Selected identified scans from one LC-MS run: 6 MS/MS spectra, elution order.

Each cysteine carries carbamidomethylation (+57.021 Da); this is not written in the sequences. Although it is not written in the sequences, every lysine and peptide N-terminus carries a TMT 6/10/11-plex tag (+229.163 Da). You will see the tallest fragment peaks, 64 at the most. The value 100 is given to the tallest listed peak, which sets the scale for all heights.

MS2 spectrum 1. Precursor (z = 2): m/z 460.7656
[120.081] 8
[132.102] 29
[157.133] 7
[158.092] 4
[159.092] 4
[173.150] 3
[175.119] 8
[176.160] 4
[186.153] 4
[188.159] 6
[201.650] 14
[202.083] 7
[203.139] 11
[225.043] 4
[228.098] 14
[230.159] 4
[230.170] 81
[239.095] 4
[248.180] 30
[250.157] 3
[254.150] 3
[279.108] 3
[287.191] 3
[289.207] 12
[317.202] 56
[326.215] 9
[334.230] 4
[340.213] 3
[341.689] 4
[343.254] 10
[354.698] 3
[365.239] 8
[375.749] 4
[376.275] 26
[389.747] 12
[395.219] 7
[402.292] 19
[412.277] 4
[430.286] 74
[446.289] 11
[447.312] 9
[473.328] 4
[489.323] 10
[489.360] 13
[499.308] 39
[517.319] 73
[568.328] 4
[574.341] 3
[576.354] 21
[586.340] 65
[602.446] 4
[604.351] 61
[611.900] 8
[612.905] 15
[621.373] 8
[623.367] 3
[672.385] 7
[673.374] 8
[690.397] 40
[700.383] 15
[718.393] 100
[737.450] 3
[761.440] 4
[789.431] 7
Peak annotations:
mz,ion
132.102,y1
202.083,internal SN
203.139,y2
230.170,tag ion
289.207,a1
317.202,b1
402.292,a2
412.277,b2-H2O
430.286,b2
489.323,a3
499.308,b3-H2O
517.319,b3
576.354,a4
586.340,b4-H2O
604.351,b4
690.397,a5
700.383,b5-H2O
718.393,b5
761.440,a6
789.431,b6
Peptide call: SISSNAL
Est. probability: 98%
Formula: C36[13C]4H70N9[15N]O14; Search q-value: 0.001; Precursor neutral mass: 919.517 Da

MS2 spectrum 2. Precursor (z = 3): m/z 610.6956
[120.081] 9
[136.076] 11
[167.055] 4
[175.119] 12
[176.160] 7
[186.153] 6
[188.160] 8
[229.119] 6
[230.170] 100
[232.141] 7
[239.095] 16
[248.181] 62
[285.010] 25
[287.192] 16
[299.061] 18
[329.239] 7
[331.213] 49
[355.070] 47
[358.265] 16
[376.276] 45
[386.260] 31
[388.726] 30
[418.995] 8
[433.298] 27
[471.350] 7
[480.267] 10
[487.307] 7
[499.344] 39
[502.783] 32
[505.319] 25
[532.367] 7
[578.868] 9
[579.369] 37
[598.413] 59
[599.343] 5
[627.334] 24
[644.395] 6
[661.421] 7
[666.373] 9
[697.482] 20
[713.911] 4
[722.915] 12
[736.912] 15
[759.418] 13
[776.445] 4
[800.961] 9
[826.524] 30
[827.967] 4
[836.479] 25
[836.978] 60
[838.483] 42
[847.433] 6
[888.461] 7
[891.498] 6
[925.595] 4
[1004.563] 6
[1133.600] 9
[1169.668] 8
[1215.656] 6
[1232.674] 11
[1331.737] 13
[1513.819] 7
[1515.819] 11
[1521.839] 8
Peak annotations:
mz,ion
229.119,internal VE
230.170,tag ion
287.192,b1
331.213,y3++
358.265,a2
376.276,y1
386.260,b2
388.726,y4++
471.350,a3
487.307,y2-H2O
499.344,b3
502.783,y6++
505.319,y2
598.413,b4
644.395,y3-NH3
661.421,y3
666.373,y9++
697.482,b5
713.911,y10-H2O++
722.915,y10++
759.418,y4-NH3
776.445,y4
826.524,b6
888.461,y5-NH3
925.595,b7
1004.563,y6
1133.600,y7
1169.668,b9
1232.674,y8
1331.737,y9
Peptide call: GVIVVEVEDREK
Est. probability: 99%
Formula: C75[13C]8H142N18[15N]2O25; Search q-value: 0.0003; Precursor neutral mass: 1829.065 Da

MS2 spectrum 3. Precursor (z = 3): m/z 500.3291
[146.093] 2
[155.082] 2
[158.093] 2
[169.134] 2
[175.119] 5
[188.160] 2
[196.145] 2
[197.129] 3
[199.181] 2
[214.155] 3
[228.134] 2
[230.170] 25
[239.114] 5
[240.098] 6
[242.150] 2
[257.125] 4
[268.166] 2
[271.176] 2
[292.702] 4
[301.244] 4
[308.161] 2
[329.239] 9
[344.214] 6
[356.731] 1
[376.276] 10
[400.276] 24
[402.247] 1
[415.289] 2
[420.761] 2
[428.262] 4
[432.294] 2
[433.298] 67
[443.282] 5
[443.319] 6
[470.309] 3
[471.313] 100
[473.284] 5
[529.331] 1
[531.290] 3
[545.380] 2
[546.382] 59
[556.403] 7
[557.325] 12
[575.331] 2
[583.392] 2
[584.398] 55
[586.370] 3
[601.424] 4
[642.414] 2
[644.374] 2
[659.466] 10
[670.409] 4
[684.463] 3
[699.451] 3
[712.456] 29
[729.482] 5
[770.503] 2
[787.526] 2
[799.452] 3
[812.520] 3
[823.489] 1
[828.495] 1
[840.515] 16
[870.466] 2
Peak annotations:
mz,ion
214.155,internal IQ-CO
230.170,tag ion
242.150,internal IQ
257.125,internal QQ
301.244,a1
329.239,b1
376.276,y1
400.276,b2
415.289,y2-H2O
433.298,y2
443.319,a3
471.313,b3
546.382,y3
556.403,a4
584.398,b4
659.466,y4
684.463,a5
712.456,b5
770.503,y5-NH3
787.526,y5
812.520,a6
823.489,b6-NH3
840.515,b6
Peptide call: VAAIQQILGK
Est. probability: 99%
Formula: C63[13C]8H125N15[15N]2O17; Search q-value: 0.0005; Precursor neutral mass: 1497.965 Da

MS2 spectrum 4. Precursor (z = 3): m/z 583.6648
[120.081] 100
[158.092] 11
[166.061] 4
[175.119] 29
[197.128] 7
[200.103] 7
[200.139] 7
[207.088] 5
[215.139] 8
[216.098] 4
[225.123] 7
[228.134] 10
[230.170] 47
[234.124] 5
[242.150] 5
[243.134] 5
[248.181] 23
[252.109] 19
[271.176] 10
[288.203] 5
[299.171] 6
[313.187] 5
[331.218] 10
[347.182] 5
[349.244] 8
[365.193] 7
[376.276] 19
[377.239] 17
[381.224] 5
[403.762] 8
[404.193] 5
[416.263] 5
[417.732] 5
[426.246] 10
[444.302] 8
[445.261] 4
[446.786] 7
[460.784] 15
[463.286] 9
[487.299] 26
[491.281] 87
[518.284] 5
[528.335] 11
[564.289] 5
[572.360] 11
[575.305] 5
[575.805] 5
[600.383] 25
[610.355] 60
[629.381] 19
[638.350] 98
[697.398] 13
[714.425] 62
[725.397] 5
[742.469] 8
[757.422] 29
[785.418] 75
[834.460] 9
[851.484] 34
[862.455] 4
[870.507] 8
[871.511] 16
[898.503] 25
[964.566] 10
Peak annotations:
mz,ion
120.081,Imm-F
158.092,y1-NH3
175.119,y1
200.103,internal AQ
200.139,internal NL-CO
228.134,internal NL
230.170,tag ion
242.150,internal QL
252.109,internal HN
271.176,y2-NH3
288.203,y2
299.171,internal NLA
313.187,internal LAQ
349.244,a1
365.193,internal IHN
377.239,b1
416.263,y3
417.732,y7-NH3++
426.246,y7++
463.286,a2
487.299,y4
491.281,b2
518.284,b6++
575.305,b7++
575.805,b7++ 13C
600.383,y5
610.355,a3
638.350,b3
697.398,y6-NH3
714.425,y6
757.422,a4
785.418,b4
834.460,y7-NH3
851.484,y7
870.507,a5
898.503,b5
964.566,y8
Peptide call: FNFFIHNLAQLR
Est. probability: 99%
Formula: C81[13C]4H126N21[15N]O18; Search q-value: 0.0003; Precursor neutral mass: 1747.973 Da

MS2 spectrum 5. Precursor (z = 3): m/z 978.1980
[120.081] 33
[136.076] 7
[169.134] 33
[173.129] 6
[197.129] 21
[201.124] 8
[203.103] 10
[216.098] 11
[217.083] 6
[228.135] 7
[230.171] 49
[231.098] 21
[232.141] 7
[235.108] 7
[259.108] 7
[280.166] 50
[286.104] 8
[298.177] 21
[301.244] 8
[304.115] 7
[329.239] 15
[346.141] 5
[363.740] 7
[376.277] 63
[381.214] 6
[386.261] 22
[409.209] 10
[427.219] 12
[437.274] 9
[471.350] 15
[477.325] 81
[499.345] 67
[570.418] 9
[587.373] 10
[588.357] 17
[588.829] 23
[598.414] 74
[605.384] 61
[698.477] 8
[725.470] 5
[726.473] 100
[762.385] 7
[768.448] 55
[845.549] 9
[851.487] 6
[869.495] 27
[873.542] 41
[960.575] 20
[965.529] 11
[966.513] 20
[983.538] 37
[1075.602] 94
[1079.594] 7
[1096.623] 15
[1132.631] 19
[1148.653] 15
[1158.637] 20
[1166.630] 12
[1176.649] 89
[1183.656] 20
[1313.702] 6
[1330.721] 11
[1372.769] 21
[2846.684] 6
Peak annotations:
mz,ion
120.081,Imm-F
136.076,Imm-Y
169.134,internal PV-CO
173.129,internal VT-CO
197.129,internal PV
201.124,internal VT
203.103,internal TE-CO
216.098,internal NT
217.083,internal DT
228.135,internal VQ
230.171,tag ion
231.098,internal TE
235.108,internal FS
280.166,internal TPV-H2O
286.104,internal SDT-H2O
298.177,internal TPV
301.244,a1
304.115,internal SDT
329.239,b1
376.277,y1
386.261,b2
427.219,internal PVTE
471.350,a3
477.325,y2
499.345,b3
570.418,a4
587.373,y3-H2O
588.357,y3-NH3
598.414,b4
605.384,y3
698.477,a5
726.473,b5
768.448,y4
845.549,a6
851.487,y5-H2O
869.495,y5
873.542,b6
960.575,b7
965.529,y6-H2O
966.513,y6-NH3
983.538,y6
1075.602,b8
1079.594,y7-NH3
1096.623,y7
1148.653,a9
1158.637,b9-H2O
1166.630,y8-NH3
1176.649,b9
1183.656,y8
1313.702,y9-NH3
1330.721,y9
1372.769,b11
Peptide call: VGLVQFSDTPVTEFSLNTYQTK
Est. probability: 99%
Formula: C128[13C]8H212N28[15N]2O41; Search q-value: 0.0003; Precursor neutral mass: 2931.572 Da

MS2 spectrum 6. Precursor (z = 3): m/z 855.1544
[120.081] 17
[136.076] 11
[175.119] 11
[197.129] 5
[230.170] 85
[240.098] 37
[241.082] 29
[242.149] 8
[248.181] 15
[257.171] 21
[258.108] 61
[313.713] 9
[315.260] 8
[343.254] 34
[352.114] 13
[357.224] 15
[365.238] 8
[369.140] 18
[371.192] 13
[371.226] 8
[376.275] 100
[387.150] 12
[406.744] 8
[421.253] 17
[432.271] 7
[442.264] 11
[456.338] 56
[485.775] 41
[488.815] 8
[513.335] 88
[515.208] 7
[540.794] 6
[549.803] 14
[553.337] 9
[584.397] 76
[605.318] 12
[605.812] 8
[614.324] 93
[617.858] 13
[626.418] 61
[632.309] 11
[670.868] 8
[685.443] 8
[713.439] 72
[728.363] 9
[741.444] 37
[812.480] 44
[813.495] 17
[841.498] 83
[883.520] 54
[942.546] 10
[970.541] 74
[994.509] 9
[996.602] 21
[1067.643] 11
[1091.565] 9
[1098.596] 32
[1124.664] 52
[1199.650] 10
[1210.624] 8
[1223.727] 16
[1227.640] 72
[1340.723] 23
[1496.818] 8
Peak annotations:
mz,ion
230.170,tag ion
240.098,internal QE-H2O
242.149,internal IQ
257.171,y2++
258.108,internal QE
313.713,y3++
315.260,a1
343.254,b1
369.140,internal EQE-H2O
371.192,internal IQE
371.226,y4++
376.275,y1
387.150,internal EQE
406.744,y5++
442.264,y6++
456.338,b2
513.335,y2
515.208,internal QEQE
584.397,b3
626.418,y3
685.443,a4
713.439,b4
741.444,y4
812.480,y5
841.498,b5
883.520,y6
942.546,a6
970.541,b6
996.602,y7
1067.643,y8
1098.596,b7
1124.664,y9
1199.650,a8
1210.624,b8-NH3
1223.727,y10
1227.640,b8
1340.723,b9
1496.818,b11
Peptide call: LIQEQEQELVGALAADLHK
Est. probability: 99%
Formula: C108[13C]8H193N27[15N]2O35; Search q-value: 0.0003; Precursor neutral mass: 2562.441 Da

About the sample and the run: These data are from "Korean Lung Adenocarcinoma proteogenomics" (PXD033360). Sample: Homo sapiens. The sample: material: lung tissue; clinical group: never-smoker lung adenocarcinoma without EGFR or ALK alteration; extract: tryptic peptides, high-pH reversed-phase fraction, global proteome; fraction: 12. Digestion: trypsin. Instrument: Q Exactive; fragmentation: HCD.